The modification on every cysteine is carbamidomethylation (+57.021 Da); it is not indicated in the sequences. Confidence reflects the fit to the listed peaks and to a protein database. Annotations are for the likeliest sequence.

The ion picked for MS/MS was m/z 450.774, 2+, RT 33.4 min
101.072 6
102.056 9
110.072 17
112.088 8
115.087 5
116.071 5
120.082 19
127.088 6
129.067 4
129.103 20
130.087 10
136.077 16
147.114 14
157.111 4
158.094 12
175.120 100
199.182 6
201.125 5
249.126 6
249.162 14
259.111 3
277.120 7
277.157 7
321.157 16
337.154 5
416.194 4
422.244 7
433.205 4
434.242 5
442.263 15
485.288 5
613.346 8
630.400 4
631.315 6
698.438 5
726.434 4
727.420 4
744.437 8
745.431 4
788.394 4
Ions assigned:
  175.120 y1
  630.400 y5
  744.437 y6
  485.288 b4
  613.346 b5
  726.434 b6
  157.111 y1-H2O
  158.094 y1-NH3
  727.420 y6-NH3
  698.438 a6
  442.263 precursor-NH3^2+
  101.072 Imm-Q
  112.088 Imm-R-NH3
Sequence: RNTLQLR
ID confidence: confident
PTMs: none | Molecular formula: C37H69N15O11 | Matched intensity: 45% | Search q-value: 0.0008 | Protein: Ribosomal protein L15 (RpL15, Q5UAS3) | Organism: Bombyx mori | Measured neutral mass: 899.533 Da

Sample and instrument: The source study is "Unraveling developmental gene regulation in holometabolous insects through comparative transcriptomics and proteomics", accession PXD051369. Material from Bombyx mori was analysed. Enzymatic digestion was performed using trypsin. The mass spectrometer used was Orbitrap Exploris 480, with HCD as the fragmentation method.